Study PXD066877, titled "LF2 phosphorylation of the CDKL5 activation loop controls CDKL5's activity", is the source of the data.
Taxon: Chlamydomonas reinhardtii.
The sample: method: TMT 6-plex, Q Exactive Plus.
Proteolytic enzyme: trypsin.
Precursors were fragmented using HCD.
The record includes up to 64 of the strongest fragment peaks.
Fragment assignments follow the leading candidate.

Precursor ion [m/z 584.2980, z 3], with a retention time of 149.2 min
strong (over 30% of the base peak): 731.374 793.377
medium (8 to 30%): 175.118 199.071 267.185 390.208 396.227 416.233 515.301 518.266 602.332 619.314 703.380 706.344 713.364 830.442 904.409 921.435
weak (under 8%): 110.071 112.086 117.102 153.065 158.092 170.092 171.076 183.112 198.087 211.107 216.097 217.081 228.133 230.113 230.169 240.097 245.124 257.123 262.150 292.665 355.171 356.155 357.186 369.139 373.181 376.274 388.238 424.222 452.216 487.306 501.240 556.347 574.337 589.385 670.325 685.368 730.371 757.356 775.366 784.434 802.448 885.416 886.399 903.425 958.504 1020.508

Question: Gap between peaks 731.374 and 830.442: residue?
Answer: Difference 99.068, in line with valine (V) (residue mass 99.068).

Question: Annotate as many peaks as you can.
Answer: 175.118: y1, 262.150: y2, 390.208: y3, 518.266: y4, 619.314: y5, 706.344: y6, 793.377: y7, 921.435: y8, 1020.508: y9, 416.233: b2, 515.301: b3, 602.332: b4, 731.374: b5, 830.442: b6, 958.504: b7, 158.092: y1-NH3, 245.124: y2-NH3, 373.181: y3-NH3, 501.240: y4-NH3, 775.366: y7-H2O, 903.425: y8-H2O, 904.409: y8-NH3, 452.216: y8-H2O++, 713.364: b5-H2O, 388.238: a2, 487.306: a3, 574.337: a4, 703.380: a5, 802.448: a6, 198.087: int. QS-H2O, 199.071: int. SE-H2O, 216.097: int. QS, 217.081: int. SE, 228.133: int. VQ, 230.113: int. TQ, 257.123: int. QQ, 112.086: immonium R-NH3, 230.169: whole tag

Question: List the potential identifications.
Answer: {"[TMT6plex]-GEVSEVQSSTQQSR": "99%"}

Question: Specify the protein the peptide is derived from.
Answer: Dynein regulatory complex protein 10 (DRC10, A8J0N6), residues 175 to 188.